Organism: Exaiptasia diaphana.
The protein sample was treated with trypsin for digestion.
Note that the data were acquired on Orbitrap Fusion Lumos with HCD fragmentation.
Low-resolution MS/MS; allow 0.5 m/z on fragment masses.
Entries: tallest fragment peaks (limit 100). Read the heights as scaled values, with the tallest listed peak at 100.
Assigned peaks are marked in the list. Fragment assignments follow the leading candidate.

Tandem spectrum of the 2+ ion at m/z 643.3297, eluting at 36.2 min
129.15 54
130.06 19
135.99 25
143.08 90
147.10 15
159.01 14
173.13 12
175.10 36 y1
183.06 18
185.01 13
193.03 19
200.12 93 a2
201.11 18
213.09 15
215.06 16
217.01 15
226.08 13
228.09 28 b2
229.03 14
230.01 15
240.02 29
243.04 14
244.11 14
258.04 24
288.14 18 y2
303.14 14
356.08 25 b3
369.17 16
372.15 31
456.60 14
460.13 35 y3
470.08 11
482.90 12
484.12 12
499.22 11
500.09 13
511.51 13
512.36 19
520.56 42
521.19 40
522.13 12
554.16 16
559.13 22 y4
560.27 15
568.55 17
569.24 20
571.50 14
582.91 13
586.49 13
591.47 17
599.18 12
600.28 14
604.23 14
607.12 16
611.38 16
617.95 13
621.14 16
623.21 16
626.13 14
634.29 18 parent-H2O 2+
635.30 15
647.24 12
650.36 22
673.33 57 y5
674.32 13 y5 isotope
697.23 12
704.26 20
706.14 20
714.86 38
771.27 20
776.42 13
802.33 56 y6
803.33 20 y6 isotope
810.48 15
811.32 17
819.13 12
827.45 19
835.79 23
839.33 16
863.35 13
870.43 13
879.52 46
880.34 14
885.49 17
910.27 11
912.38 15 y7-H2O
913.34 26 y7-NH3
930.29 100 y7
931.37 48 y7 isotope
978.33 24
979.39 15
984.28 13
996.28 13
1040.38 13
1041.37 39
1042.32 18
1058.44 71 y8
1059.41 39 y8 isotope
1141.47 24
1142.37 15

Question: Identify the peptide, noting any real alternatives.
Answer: NLQQENVD(+57.02)LR
Confidence in the match: fairly high, 90%

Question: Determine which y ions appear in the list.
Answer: y1, y2, y3, y4, y5, y6, y7 and y8.

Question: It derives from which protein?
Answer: Uncharacterized protein (A0A913WWE5), residues 1264 to 1273.

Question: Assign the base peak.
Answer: For m/z 930.29, the assignment is y7: the last 7 residues (QENVDLR), charge 1+.